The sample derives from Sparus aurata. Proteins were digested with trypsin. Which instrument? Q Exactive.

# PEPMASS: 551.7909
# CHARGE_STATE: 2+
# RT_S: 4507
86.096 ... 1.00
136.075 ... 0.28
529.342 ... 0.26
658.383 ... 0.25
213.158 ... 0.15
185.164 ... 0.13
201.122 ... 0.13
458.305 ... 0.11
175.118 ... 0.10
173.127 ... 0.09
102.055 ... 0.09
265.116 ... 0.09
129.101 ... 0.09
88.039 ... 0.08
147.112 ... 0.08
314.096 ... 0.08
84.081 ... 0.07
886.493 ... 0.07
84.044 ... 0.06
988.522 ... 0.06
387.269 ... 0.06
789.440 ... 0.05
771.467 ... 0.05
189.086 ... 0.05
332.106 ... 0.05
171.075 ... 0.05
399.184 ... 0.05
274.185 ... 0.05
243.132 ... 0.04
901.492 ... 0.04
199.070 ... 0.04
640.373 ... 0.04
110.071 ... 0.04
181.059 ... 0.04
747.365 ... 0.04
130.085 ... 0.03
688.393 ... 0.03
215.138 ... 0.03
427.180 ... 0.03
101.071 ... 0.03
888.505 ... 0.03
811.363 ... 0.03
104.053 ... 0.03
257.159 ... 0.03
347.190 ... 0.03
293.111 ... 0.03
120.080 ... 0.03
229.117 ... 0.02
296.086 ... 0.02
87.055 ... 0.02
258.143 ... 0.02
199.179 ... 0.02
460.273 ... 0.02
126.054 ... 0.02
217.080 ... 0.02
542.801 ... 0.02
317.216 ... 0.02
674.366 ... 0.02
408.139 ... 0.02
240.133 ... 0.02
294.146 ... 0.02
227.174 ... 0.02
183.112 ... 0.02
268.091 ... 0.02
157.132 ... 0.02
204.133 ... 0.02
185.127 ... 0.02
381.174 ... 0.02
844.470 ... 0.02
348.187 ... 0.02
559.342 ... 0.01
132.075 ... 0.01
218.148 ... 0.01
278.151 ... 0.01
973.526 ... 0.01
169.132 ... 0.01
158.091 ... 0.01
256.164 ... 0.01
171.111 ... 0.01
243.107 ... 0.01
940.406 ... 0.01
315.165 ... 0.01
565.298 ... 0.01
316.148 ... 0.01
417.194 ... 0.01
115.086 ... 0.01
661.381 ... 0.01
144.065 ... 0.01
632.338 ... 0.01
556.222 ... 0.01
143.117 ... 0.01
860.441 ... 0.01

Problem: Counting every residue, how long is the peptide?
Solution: 10 residues long.

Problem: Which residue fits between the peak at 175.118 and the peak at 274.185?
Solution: The spacing of 99.067 matches valine (V), whose residue mass is 99.068.

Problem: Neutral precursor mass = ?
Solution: A neutral mass of 1101.567 Da follows from (m/z − 1.00728) × 2.

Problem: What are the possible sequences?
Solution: ESDLEAALVR
Confidence in the match: 99%

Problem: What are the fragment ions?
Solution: 84.044: imm E-H2O, 86.096: imm L/I, 88.039: imm D, 102.055: a_1, 157.132: int(AL-CO), 158.091: y_1-NH3, 175.118: y_1, 185.127: int(AL), 185.164: int(LV-CO), 189.086: a_2, 199.070: b_2-H2O, 213.158: int(LV), 215.138: int(LE-CO), 217.080: b_2, 229.117: int(DL), 243.132: int(LE), 256.164: int(AAL), 257.159: y_2-NH3, 274.185: y_2, 314.096: b_3-H2O, 316.148: int(SDL), 332.106: b_3, 387.269: y_3, 427.180: b_4-H2O, 458.305: y_4, 529.342: y_5, 556.222: b_5-H2O, 640.373: y_6-H2O, 658.383: y_6, 771.467: y_7, 886.493: y_8, 973.526: y_9
Another precursor seems to contribute: ISGGLDVLAEK (2+), giving 147.112: y_1, 201.122: b_2, 258.143: b_3, 315.165: b_4, 347.190: y_3, 460.273: y_4, 559.342: y_5, 674.366: y_6, 844.470: y_8, 901.492: y_9, 988.522: y_10